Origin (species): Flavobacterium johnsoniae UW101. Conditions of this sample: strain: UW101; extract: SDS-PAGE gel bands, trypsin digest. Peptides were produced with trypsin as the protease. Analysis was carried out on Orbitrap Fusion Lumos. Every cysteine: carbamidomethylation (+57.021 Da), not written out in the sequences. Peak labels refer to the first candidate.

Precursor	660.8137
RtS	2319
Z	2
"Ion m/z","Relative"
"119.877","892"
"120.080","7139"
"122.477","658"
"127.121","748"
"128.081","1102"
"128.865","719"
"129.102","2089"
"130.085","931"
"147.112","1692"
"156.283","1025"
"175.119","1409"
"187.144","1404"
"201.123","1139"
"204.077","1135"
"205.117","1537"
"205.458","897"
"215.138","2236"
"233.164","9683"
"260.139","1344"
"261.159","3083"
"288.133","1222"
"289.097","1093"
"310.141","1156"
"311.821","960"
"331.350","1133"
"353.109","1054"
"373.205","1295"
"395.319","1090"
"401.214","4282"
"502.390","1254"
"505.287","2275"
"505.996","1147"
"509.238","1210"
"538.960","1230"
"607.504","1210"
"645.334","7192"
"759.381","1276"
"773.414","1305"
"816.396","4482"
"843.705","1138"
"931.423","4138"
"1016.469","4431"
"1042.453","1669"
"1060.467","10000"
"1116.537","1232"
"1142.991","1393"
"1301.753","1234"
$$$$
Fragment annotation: {"120.080": "F immonium", "175.119": "y1", "233.164": "a2", "261.159": "b2", "401.214": "y3", "645.334": "y5", "759.381": "y6", "816.396": "y7", "931.423": "y8", "1042.453": "y9-H2O", "1060.467": "y9"}
First choice: FLEDGNPFPER - 0.99
PTMs: none
Precursor mass error: -1.3 ppm
Bond coverage: 7 of 10
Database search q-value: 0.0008
Protein: Sodium/hydrogen exchanger (Fjoh_2630, A5FGL0)
Taxon: Flavobacterium johnsoniae
Stretches of unproven order: F1-L2, P7-F8, P9-E10